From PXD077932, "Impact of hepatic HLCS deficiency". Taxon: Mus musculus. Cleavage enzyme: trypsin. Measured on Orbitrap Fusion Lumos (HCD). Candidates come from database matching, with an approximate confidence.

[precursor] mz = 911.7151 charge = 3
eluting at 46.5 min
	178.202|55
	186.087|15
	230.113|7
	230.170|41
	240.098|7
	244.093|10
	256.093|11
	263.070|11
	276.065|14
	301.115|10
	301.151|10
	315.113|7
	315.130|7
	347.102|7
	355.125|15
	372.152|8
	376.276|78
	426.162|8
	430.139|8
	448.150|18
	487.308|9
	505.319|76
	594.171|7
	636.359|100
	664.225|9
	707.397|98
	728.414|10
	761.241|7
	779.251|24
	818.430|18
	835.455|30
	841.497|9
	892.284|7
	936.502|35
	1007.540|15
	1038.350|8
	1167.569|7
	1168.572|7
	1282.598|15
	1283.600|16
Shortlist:
* NADM(ox)SEDMQQDAVDC(cam)ATQAMEK(tmt) 0.99
Mods: oxidation on M4, carbamidomethylation on C15 and a TMT 6/10/11-plex tag on K22; Formula: C103[13C]4H174N29[15N]O45S4; Precursor error: -0.1 ppm; Intensity explained: 85%; Bond coverage: 15 of 21; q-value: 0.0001; From protein: Dynein light chain 2, cytoplasmic (Dynll2, Q9D0M5); Organism: Mus musculus; Order not fixed by the main ion series: N1-A2, S5-E6, M8-Q9, Q10-V13
What each peak is:
- 186.09: b2
- 230.11: internal TQ
- 230.17: tag ion
- 244.09: internal QD
- 263.07: internal DM(ox)
- 276.07: internal DC(cam)
- 301.12: b3
- 301.15: internal ATQ
- 315.13: internal QDA
- 347.10: internal DC(cam)A
- 372.15: internal QQD
- 376.28: y1
- 430.14: b4-H2O
- 448.15: b4
- 487.31: y2-H2O
- 505.32: y2
- 636.36: y3
- 664.23: b6
- 707.40: y4
- 761.24: b7-H2O
- 779.25: b7
- 818.43: y5-NH3
- 835.46: y5
- 892.28: b8-H2O
- 936.50: y6
- 1007.54: y7
- 1038.35: b9
- 1167.57: y8
- 1168.57: y8 13C
- 1282.60: y9
- 1283.60: y9 13C